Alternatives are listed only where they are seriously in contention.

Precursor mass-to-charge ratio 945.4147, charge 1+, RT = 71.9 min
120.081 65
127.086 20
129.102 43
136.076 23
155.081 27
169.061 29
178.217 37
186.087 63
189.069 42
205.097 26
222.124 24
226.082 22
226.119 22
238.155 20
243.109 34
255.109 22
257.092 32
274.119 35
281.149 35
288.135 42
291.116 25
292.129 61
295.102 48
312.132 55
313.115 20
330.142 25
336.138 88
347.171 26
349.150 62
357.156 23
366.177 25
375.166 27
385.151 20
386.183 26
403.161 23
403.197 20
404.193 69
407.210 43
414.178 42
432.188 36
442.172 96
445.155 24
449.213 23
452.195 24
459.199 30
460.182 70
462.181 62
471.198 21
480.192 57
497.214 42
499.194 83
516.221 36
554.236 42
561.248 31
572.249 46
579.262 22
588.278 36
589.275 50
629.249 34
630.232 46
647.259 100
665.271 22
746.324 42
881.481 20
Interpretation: GQGSFGMVY
Confidence: 99%
Modifications: none | Precursor mass error: +1.3 ppm | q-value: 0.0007 | Order taken from the database: G1-Q2, F5-M7, V8-Y9
Annotation: imm. F 120.081 | imm. Y 136.076 | b(2)+ 186.087 | b(3)+ 243.109 | int GSF-H2O 274.119 | y(2)+ 281.149 | int GMV 288.135 | int GSF 292.129 | b(4)-H2O+ 312.132 | b(4)-NH3+ 313.115 | b(4)+ 330.142 | int FGM 336.138 | int GSFG 349.150 | b(5)-H2O+ 459.199 | b(5)-NH3+ 460.182 | b(6)-H2O+ 516.221 | b(7)-H2O+ 647.259 | b(7)+ 665.271 | b(8)-H2O+ 746.324

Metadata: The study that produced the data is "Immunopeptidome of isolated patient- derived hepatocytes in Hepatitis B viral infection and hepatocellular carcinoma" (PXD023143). The origin of the sample is Homo sapiens. Sample details: extract: HLA-I bound peptides (immunoprecipitation). Protease treatment was omitted before the peptides were measured. Acquisition: HCD on Orbitrap Fusion Lumos.